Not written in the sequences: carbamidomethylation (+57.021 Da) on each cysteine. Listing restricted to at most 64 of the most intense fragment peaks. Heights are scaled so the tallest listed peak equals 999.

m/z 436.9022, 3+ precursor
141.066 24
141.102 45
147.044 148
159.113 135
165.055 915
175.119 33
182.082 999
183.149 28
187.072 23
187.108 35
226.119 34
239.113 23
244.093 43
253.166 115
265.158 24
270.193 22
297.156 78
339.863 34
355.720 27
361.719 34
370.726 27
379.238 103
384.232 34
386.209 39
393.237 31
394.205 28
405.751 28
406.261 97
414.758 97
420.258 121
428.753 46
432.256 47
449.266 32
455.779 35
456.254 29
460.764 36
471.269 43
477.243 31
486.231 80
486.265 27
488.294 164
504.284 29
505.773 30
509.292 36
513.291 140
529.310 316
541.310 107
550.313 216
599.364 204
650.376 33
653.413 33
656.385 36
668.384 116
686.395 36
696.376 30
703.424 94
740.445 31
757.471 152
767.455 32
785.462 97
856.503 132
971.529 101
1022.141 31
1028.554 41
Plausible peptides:
#1 LRNSKSVADGVY (0.99)
PTMs: none; Calculated monoisotopic mass: 1307.6834 Da; Precursor error: +1.1 ppm; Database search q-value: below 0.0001; Protein: H-2 class II histocompatibility antigen, A-B alpha chain (H2-Aa, P14434); Location: 149-160; Precursor neutral mass: 1307.685 Da
Annotated peaks:
141.066 24 ?
141.102 45 ?
147.044 148 ?
159.113 135 ?
165.055 915 ?
175.119 33 ?
182.082 999 y1
183.149 28 ?
187.072 23 ?
187.108 35 ?
226.119 34 ?
239.113 23 ?
244.093 43 int. ADG
253.166 115 b2-17
265.158 24 ?
270.193 22 b2
297.156 78 ?
339.863 34 ?
355.720 27 ?
361.719 34 ?
370.726 27 ?
379.238 103 ?
384.232 34 b3
386.209 39 ?
393.237 31 b7^2+
394.205 28 ?
405.751 28 ?
406.261 97 ?
414.758 97 ?
420.258 121 ?
428.753 46 b8^2+
432.256 47 ?
449.266 32 ?
455.779 35 ?
456.254 29 ?
460.764 36 ?
471.269 43 b4
477.243 31 ?
486.231 80 ?
486.265 27 b9^2+
488.294 164 ?
504.284 29 ?
505.773 30 b10-18^2+
509.292 36 ?
513.291 140 ?
529.310 316 ?
541.310 107 ?
550.313 216 ?
599.364 204 b5
650.376 33 ?
653.413 33 ?
656.385 36 ?
668.384 116 b6-18
686.395 36 b6
696.376 30 ?
703.424 94 ?
740.445 31 ?
757.471 152 a7
767.455 32 b7-18
785.462 97 b7
856.503 132 b8
971.529 101 b9
1022.141 31 ?
1028.554 41 b10

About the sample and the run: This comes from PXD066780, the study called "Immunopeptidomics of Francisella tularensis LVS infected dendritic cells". Protease digestion: not performed. Run on Q Exactive.